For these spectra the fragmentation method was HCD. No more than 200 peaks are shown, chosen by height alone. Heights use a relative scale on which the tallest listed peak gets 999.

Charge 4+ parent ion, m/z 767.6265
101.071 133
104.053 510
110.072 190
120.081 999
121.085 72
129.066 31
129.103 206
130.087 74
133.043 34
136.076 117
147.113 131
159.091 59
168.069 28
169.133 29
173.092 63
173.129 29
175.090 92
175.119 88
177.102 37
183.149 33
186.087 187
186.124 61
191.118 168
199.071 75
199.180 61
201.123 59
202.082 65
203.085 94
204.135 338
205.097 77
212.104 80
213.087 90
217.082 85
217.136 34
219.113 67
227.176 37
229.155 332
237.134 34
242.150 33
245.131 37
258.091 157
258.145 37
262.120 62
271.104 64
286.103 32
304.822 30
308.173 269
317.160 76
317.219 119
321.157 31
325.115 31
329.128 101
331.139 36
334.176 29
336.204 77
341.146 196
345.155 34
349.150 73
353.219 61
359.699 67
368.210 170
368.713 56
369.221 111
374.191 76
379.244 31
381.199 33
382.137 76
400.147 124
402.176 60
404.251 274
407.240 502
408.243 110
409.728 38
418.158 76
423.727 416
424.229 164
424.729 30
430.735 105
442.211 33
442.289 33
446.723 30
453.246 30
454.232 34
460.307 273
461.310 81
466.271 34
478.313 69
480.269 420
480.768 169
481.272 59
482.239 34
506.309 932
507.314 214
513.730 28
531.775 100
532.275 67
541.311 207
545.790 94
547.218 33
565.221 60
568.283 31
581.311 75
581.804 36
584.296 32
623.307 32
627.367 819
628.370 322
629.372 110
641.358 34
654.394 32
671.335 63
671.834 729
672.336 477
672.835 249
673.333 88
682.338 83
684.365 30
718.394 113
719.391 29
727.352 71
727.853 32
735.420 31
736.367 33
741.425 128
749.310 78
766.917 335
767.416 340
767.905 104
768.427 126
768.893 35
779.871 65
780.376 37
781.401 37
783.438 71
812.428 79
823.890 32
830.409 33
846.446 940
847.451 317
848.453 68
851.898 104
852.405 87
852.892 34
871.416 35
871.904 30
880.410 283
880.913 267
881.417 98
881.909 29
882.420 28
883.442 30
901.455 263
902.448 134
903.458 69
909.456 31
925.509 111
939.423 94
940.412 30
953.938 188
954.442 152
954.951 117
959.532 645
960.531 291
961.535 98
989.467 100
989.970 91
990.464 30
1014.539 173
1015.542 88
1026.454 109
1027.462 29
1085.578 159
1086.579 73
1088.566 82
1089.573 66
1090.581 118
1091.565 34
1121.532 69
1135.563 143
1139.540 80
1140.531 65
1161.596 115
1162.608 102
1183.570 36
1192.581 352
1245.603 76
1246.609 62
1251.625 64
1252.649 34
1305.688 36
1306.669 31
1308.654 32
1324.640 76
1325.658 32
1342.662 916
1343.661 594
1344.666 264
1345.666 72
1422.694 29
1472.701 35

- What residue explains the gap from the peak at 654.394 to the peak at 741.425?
  The spacing comes out at 87.031. That corresponds to serine (S), residue mass 87.032.

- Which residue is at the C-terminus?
  Lysine, symbol K.

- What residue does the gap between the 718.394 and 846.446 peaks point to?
  The spacing comes out at 128.052. That corresponds to glutamine (Q), residue mass 128.059.

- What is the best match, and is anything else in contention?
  {"AVHVVPDQLMAFGGSSEPC(cam)ALC(cam)SLHSIGK": "99%"}

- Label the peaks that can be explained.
  147.113: y1, 204.135: y2, 317.219: y3, 404.251: y4, 541.311: y5, 654.394: y6, 741.425: y7, 901.455: y8, 1014.539: y9, 1085.578: y10, 1245.603: y11, 623.307: y11++, 1342.662: y12, 671.834: y12++, 779.871: y14++, 851.898: y16++, 880.410: y17++, 953.938: y18++, 989.467: y19++, 308.173: b3, 407.240: b4, 506.309: b5, 718.394: b7, 359.699: b7++, 846.446: b8, 423.727: b8++, 959.532: b9, 480.269: b9++, 1090.581: b10, 545.790: b10++, 581.311: b11++, 129.103: y1-H2O, 130.087: y1-NH3, 186.124: y2-H2O, 883.442: y8-H2O, 1324.640: y12-H2O, 727.352: y13-H2O++, 871.904: y17-NH3++, 379.244: a4, 478.313: a5, 173.129: int(SL-CO), 175.090: int(MA-CO), 177.102: int(FG-CO), 191.118: int(AF-CO), 199.071: int(SE-H2O), 201.123: int(SL), 202.082: int(GGS), 203.085: int(MA), 205.097: int(FG), 213.087: int(PD), 217.082: int(SE), 217.136: int(LM-CO), 219.113: int(AF), 237.134: int(VH), 242.150: int(QL), 245.131: int(LM), 258.091: int(PC(cam)), 258.145: int(SIG), 262.120: int(FGG), 329.128: int(PC(cam)A), 336.204: int(VHV), 341.146: int(PDQ), 349.150: int(FGGS), 442.211: int(PC(cam)AL), 454.232: int(PDQL), 101.071: imm Q, 104.053: imm M, 110.072: imm H, 120.081: imm F, 133.043: imm C(cam), 121.085: imm F 13C, 408.243: b4 13C, 424.229: b8++ 13C, 424.729: b8++ 13C2, 480.768: b9++ 13C, 481.272: b9++ 13C2, 507.314: b5 13C, 672.336: y12++ 13C, 672.835: y12++ 13C2, 673.333: y12++ 13C3, 727.853: y13-H2O++ 13C, 780.376: y14++ 13C, 847.451: b8 13C, 848.453: b8 13C2, 852.405: y16++ 13C, 880.913: y17++ 13C, 881.417: y17++ 13C2, 954.442: y18++ 13C, 954.951: y18++ 13C2, 960.531: b9 13C, 961.535: b9 13C2, 989.970: y19++ 13C, 990.464: y19++ 13C2, 1015.542: y9 13C, 1086.579: y10 13C, 1246.609: y11 13C, 1343.661: y12 13C, 1344.666: y12 13C2, 1345.666: y12 13C3